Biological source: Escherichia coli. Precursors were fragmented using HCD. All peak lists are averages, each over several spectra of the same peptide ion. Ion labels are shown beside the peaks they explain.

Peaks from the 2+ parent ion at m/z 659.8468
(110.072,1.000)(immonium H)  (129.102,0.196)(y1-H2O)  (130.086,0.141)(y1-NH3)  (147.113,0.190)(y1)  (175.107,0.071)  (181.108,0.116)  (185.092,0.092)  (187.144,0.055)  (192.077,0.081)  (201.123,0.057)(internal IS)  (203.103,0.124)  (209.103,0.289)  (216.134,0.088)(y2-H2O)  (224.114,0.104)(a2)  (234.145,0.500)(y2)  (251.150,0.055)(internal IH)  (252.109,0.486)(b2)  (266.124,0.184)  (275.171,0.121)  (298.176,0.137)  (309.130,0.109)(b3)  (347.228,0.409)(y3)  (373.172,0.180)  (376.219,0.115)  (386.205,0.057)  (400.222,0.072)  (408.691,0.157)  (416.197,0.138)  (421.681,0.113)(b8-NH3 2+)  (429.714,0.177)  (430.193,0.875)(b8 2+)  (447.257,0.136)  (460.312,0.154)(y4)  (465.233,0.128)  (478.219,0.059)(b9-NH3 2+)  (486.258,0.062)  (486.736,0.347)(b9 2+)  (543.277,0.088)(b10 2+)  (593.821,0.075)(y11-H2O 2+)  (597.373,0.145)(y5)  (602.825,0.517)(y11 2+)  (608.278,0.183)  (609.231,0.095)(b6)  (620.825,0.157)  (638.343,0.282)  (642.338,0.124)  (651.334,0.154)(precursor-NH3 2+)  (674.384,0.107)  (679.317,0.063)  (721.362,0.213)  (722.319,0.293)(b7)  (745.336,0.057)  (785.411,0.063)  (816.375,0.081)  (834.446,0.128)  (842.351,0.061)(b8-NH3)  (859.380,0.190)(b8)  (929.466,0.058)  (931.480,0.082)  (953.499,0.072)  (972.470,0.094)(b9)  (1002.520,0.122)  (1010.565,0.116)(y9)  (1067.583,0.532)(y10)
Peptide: [Carbamyl]-AHGGENIHIISK
ID confidence: 99%
Molecular formula: C56H91N19O18; Bond coverage: 9 of 11; From protein: Pyruvate kinase I (pykF, P0AD61); Protein positions: 209-220; Protein's organism: Escherichia coli; Residues the ladder does not order: G4-N6